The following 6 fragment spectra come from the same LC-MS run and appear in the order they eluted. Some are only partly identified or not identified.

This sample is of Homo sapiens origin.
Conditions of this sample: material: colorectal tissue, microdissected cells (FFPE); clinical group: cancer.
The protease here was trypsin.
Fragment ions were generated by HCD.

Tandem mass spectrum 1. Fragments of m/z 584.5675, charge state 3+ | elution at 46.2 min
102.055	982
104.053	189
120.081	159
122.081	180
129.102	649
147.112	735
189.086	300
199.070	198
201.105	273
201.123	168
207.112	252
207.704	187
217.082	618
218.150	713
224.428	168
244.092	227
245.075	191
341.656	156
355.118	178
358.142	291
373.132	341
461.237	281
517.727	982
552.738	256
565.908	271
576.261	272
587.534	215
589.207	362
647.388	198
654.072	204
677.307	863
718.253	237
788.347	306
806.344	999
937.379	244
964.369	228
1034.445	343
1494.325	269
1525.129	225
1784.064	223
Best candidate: SEENEEPMETDQN[Deamidated]AK
Chance of being right: 0.75
Runners-up: SEENEEPMETDQ[Deamidated]NAK - 0.20
The doubt is over which residue is modified.
Identified fragments, assuming the first: 102.06 = imm(E); 104.05 = imm(M); 129.10 = y1-H2O; 147.11 = y1; 189.09 = a2; 199.07 = b2-H2O; 201.12 = y2-NH3; 217.08 = b2; 218.15 = y2; 244.09 = EN internal; 358.14 = EPM internal; 373.13 = EEN internal; 461.24 = y4; 517.73 = y9^2; 576.26 = y5; 589.21 = b5; 677.31 = y6; 718.25 = b6; 788.35 = y7-H2O; 806.34 = y7; 1034.45 = y9

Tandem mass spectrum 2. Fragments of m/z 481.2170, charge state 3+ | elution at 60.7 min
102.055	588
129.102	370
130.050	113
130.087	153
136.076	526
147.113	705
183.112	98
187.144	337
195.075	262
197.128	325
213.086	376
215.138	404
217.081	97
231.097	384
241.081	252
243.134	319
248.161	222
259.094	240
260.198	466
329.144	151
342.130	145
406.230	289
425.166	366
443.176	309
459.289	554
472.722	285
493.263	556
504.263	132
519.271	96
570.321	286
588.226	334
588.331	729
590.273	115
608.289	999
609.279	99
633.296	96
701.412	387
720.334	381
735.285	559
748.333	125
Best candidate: DPETYEVDSGTTK
Chance of being right: 0.99
Identified fragments: 102.06 = imm(E); 129.10 = y1-H2O; 130.09 = y1-NH3; 136.08 = imm(Y); 147.11 = y1; 195.08 = b2-H2O; 213.09 = b2; 231.10 = ET internal; 248.16 = y2; 342.13 = b3; 406.23 = y4; 425.17 = b4-H2O; 443.18 = b4; 493.26 = y5; 588.23 = b5-H2O; 590.27 = y6-H2O; 608.29 = y6; 735.29 = b6

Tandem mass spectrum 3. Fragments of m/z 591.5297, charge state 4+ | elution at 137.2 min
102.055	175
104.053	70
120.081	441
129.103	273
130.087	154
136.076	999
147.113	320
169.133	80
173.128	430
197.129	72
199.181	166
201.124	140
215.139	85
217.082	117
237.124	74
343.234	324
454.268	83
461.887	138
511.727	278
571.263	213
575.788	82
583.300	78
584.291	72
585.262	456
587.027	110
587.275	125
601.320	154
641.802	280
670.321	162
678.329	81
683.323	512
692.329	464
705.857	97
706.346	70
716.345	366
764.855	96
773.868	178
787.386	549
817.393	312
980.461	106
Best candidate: TN[Deamidated]ERRGFC[Carbamidomethyl]FITYTDEEPVK
Chance of being right: 0.99
Identified fragments: 102.06 = imm(E); 120.08 = imm(F); 129.10 = y1-H2O; 130.09 = y1-NH3; 136.08 = imm(Y); 147.11 = y1; 169.13 = PV-CO internal; 197.13 = PV internal; 215.14 = IT internal; 217.08 = b2; 343.23 = y3; 454.27 = y4-H2O; 461.89 = b11^3; 511.73 = b8^2; 584.29 = y5-NH3; 585.26 = b9^2; 587.03 = parent-H2O^4; 587.28 = parent-NH3^4; 601.32 = y5; 641.80 = b10^2; 683.32 = b11-H2O^2; 692.33 = b11^2; 716.35 = y6; 764.86 = b12-H2O^2; 817.39 = y7; 980.46 = y8

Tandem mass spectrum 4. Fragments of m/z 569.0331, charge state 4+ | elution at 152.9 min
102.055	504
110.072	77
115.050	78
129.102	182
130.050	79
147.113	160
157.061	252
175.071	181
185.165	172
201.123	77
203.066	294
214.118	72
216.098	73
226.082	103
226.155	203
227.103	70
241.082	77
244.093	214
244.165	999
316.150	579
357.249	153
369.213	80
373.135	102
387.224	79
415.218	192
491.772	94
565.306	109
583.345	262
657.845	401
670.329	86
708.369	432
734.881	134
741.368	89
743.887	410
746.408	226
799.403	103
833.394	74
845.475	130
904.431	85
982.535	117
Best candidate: SDLVNEEATGQFHVYPELPK
Chance of being right: 0.99
Identified fragments: 102.06 = imm(E); 110.07 = imm(H); 129.10 = y1-H2O; 147.11 = y1; 175.07 = a2; 203.07 = b2; 214.12 = VN internal; 216.10 = NE-CO internal; 226.08 = NE-H2O internal; 226.16 = y2-H2O; 227.10 = PE internal; 244.09 = NE internal; 244.17 = y2; 316.15 = b3; 357.25 = y3; 373.14 = NEE internal; 387.22 = a4; 415.22 = b4; 491.77 = y8^2; 565.31 = y9^2; 583.35 = y5; 657.85 = y11^2; 708.37 = y12^2; 734.88 = y13-H2O^2; 743.89 = y13^2; 746.41 = y6; 799.40 = y14-H2O^2; 845.48 = y7; 982.54 = y8

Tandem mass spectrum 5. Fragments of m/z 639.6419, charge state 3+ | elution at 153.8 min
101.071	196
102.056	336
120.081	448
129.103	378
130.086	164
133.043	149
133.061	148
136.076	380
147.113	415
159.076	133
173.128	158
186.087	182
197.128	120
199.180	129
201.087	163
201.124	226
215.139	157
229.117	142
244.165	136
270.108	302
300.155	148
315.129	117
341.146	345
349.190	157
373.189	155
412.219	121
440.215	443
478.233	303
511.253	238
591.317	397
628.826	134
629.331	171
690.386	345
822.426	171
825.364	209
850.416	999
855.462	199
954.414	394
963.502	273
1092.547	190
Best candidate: PGDAVAEGQEIC[Carbamidomethyl]VIEAMK
Chance of being right: 0.99
Identified fragments: 101.07 = imm(Q); 102.06 = imm(E); 129.10 = y1-H2O; 130.09 = y1-NH3; 133.04 = imm(C(cam)); 147.11 = y1; 186.09 = GQ internal; 201.09 = AE internal; 270.11 = b3; 300.16 = VAE internal; 315.13 = EGQ internal; 341.15 = b4; 349.19 = y3; 373.19 = IC[Carbamidomethyl]V internal; 412.22 = a5; 440.22 = b5; 478.23 = y4; 511.25 = b6; 591.32 = y5; 690.39 = y6; 850.42 = y7; 954.41 = b10; 963.50 = y8; 1092.55 = y9

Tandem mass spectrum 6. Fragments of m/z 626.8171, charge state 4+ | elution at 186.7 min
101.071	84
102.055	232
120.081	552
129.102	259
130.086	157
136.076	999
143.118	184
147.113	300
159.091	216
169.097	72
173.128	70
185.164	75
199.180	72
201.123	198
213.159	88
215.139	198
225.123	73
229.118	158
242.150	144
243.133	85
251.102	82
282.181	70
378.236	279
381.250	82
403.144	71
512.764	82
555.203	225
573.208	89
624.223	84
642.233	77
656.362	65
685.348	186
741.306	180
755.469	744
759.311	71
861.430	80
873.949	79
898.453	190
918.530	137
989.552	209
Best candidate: EEENASVIDSAELQAYPALVVEK
Chance of being right: 0.90
Identified fragments: 101.07 = imm(Q); 102.06 = a1; 129.10 = y1-H2O; 130.09 = y1-NH3; 136.08 = imm(Y); 147.11 = y1; 169.10 = PA internal; 185.16 = VI-CO internal; 201.12 = ID-CO internal; 213.16 = VI internal; 215.14 = EL-CO internal; 225.12 = EL-H2O internal; 229.12 = ID internal; 242.15 = LQ internal; 243.13 = EL internal; 282.18 = PAL internal; 378.24 = y7^2; 381.25 = PALV internal; 403.14 = DSAE internal; 555.20 = b5-H2O; 573.21 = b5; 642.23 = b6-H2O; 741.31 = b7-H2O; 755.47 = y7; 759.31 = b7; 918.53 = y8; 989.55 = y9